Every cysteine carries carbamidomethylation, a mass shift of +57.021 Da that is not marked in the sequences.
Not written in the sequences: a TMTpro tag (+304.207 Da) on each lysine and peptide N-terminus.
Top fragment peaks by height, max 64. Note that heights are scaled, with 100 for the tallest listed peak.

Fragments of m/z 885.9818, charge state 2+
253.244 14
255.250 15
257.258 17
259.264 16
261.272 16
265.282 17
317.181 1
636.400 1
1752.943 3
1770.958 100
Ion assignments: 636.400 (y3 +NAK), 1770.958 (p)
First choice: AQEWNTTNAK
Probability correct: 0.60
Could also be: another sequence or form, 0.40
Measured neutral mass: 1769.949 Da

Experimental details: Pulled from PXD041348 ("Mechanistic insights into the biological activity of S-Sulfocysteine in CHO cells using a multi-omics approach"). The sample was sourced from Cricetulus griseus. Recorded for this sample: run type: fraction series; strain: CHO-K1 GS; material: cells; extract: tryptic peptides, high pH reversed-phase fraction; fraction: fraction 3. Digestion was done with trypsin. Data were collected on timsTOF Pro.